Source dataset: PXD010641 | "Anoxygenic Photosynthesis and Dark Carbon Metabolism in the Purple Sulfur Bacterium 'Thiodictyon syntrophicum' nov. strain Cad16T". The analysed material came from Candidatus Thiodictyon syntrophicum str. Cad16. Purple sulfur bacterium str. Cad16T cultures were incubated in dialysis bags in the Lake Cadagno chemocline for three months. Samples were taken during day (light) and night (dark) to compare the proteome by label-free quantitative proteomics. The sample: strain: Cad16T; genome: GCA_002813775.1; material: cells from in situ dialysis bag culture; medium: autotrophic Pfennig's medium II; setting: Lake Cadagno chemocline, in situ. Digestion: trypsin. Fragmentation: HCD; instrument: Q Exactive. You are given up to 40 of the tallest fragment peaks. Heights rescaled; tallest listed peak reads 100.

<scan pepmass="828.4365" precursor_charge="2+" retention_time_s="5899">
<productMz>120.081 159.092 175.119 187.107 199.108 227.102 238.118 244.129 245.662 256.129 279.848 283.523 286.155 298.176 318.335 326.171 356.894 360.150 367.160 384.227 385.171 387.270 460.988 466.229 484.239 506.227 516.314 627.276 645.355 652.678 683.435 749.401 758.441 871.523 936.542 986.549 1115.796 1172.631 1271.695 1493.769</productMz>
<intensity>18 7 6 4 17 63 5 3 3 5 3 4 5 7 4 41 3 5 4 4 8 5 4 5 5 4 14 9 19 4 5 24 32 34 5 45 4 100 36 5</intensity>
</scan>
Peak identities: 175.119 -> y1 +R, 387.270 -> y3 +VI, 516.314 -> y4 +E, 645.355 -> y5 +E, 758.441 -> y6 +L, 871.523 -> y7 +I, 986.549 -> y8 +D, 1172.631 -> y9 +W, 1271.695 -> y10 +V, 749.401 -> y12(2+) +PE, 256.129 -> b3 +GTP, 385.171 -> b4 +E, 484.239 -> b5 +V, 238.118 -> b3-18, 367.160 -> b4-18, 466.229 -> b5-18, 199.108 -> internal TP, 227.102 -> internal PE, 286.155 -> internal VW, 326.171 -> internal PEV, 627.276 -> internal PEVWD, 159.092 -> W immonium
Ranked matches:
1. GTPEVWDILEEVIR (confidence 0.99)
Modified residues: none | Chemical formula: C75H118N18O24 | Precursor mass error: +1.1 ppm | Cleavages seen: 11 of 13 | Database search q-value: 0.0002 | Species: Candidatus Thiodictyon | Neutral mass: 1654.858 Da | Order taken from the database: G1-T2, V12-I13